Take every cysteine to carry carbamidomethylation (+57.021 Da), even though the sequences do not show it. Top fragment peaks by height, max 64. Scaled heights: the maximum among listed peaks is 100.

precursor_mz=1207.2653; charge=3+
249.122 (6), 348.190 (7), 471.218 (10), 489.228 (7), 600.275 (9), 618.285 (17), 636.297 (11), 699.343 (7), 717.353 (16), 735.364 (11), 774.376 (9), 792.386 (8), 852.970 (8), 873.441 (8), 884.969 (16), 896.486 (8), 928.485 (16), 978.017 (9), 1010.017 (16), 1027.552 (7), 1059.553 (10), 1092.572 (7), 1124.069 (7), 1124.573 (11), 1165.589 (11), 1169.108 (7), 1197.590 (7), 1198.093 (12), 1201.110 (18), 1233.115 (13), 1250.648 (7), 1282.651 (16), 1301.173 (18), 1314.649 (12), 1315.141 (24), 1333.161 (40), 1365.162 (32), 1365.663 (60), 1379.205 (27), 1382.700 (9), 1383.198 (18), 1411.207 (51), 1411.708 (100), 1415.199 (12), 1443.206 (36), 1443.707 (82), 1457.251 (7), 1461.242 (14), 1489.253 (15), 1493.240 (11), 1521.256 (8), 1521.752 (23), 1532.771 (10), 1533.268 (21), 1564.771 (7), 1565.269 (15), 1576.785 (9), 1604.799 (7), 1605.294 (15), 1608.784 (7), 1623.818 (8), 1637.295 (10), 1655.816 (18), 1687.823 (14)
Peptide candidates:
1. VFTGSSGVGVTYAM[Oxidation]EVYSPISGERLPVQM[Oxidation]AIADR 90%
PTMs: oxidation on M14 and oxidation on M29 | Molecular formula: C158H251N41O52S2 | Intensity explained: 74% | Neutral mass: 3618.774 Da
Peak labels: 884.969: y(16)(2+), 928.485: y(17)(2+), 1010.017: y(18)(2+), 1059.553: y(19)(2+), 1124.069: y(20)(2+), 1197.590: y(21)(2+), 1233.115: y(22)(2+), 1314.649: y(23)(2+), 1365.162: y(24)(2+), 1443.206: y(26)(2+), 1521.256: y(28)(2+), 1564.771: y(29)(2+), 348.190: b(3), 636.297: b(7), 735.364: b(8), 792.386: b(9), 852.970: y(16)-CH4SO(2+), 896.486: y(17)-CH4SO(2+), 978.017: y(18)-CH4SO(2+), 1027.552: y(19)-CH4SO(2+), 1165.589: y(21)-CH4SO(2+), 1201.110: y(22)-CH4SO(2+), 1333.161: y(24)-CH4SO(2+), 1411.207: y(26)-CH4SO(2+), 1489.253: y(28)-CH4SO(2+), 1532.771: y(29)-CH4SO(2+), 618.285: b(7)-H2O, 717.353: b(8)-H2O, 774.376: b(9)-H2O, 873.441: b(10)-H2O, 1124.573: y(20)(2+) 13C, 1198.093: y(21)(2+) 13C, 1315.141: y(23)(2+) 13C, 1365.663: y(24)(2+) 13C, 1411.708: y(26)-CH4SO(2+) 13C, 1443.707: y(26)(2+) 13C, 1521.752: y(28)(2+) 13C, 1533.268: y(29)-CH4SO(2+) 13C, 1565.269: y(29)(2+) 13C

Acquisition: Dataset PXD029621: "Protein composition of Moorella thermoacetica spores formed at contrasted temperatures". Species of origin: Moorella thermoacetica ATCC 39073. Spores lysed by bead beating, proteins given a short SDS-PAGE migration and in-gel trypsin digestion; nanoLC C18 75-min gradient on a Q Exactive Plus, data-dependent HCD, label-free spectral counting. Recorded for this sample: strain: ATCC 39073; material: spores; treatment: sporulation at 55 °C; medium: meat liver agar; extract: total spore protein extract. Enzyme used for proteolysis: trypsin. The peptide ions were fragmented by HCD; the mass spectrometer was Exactive Plus.